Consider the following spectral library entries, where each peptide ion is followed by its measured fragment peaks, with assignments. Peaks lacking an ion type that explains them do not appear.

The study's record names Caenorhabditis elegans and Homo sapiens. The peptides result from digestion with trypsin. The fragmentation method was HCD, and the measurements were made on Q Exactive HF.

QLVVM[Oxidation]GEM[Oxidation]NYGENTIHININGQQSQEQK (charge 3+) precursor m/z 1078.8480
224.139	222	b2-H2O
225.123	136	b2-NH3
242.150	924	b2
247.111	135	internal VM[Oxidation]
257.161	141	y2-H2O
258.144	234	y2-NH3
275.171	222	y2
323.208	314	b3-H2O
324.191	460	b3-NH3
334.106	125	internal M[Oxidation]GE
341.218	999	b3
386.205	205	y3-H2O
404.213	106	y3
422.277	127	b4-H2O
423.261	409	b4-NH3
440.286	125	b4
515.250	140	y4-NH3
532.273	140	y4
570.297	120	b5-NH3
619.307	295	y5
747.369	178	y6
762.389	175	y13^2
926.466	117	y16^2
932.447	342	y8
1019.511	225	y18^2
1029.478	108	y9-NH3
1046.488	487	y9
1073.169	103	p-NH3^3
1101.028	124	y19^2
1158.044	111	y20^2
1256.568	127	y11-NH3
1273.619	612	y11
1324.603	235	y23^2
1325.098	442	y23^2 M+1
1386.691	327	y12
1416.147	220	b25^2
1523.763	432	y13
Match confidence: confident

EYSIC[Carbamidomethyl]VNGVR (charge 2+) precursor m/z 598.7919
84.045	292	Imm-E-H2O
86.097	999	Imm-L/I
87.056	76	Imm-N
102.055	257	a1
133.043	89	Imm-C(cam)
136.076	621	Imm-Y
158.093	93	y1-NH3
175.119	383	y1
265.118	545	a2
275.104	125	b2-H2O
293.113	94	b2
362.133	134	b3-H2O
445.254	192	y4
544.322	212	y5
704.353	609	y6
904.468	412	y8
Match confidence: confident

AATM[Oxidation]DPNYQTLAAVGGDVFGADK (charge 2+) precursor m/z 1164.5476
212.103	259	internal PN
226.119	180	b3-H2O
231.079	70	internal TM[Oxidation]-H2O
244.094	51	internal GAD
244.129	178	b3
249.091	114	internal TM[Oxidation]
262.140	202	y2
263.070	156	internal M[Oxidation]D
327.131	58	internal DPN
329.146	84	internal VGGD
333.178	126	y3
346.106	89	internal TM[Oxidation]D-H2O
364.117	472	internal TM[Oxidation]D
373.154	117	b4-H2O
375.166	243	internal PNY
390.199	534	y4
435.153	88	internal ATM[Oxidation]D
488.181	200	b5-H2O
503.225	217	internal PNYQ
506.191	199	b5
537.267	555	y5
604.273	103	internal PNYQT
636.338	331	y6
717.354	56	internal PNYQTL
751.363	90	y7
808.385	163	y8
816.352	49	b8-CH4SO
862.337	61	b8-H2O
865.406	999	y9
880.349	124	b8
964.475	439	y10
1008.409	63	b9
1035.511	540	y11
1106.549	549	y12
1219.632	272	y13
1320.681	394	y14
1431.714	157	y15-NH3
1448.741	151	y15
1611.793	113	y16
1725.861	52	y17
1822.912	232	y18
Match confidence: confident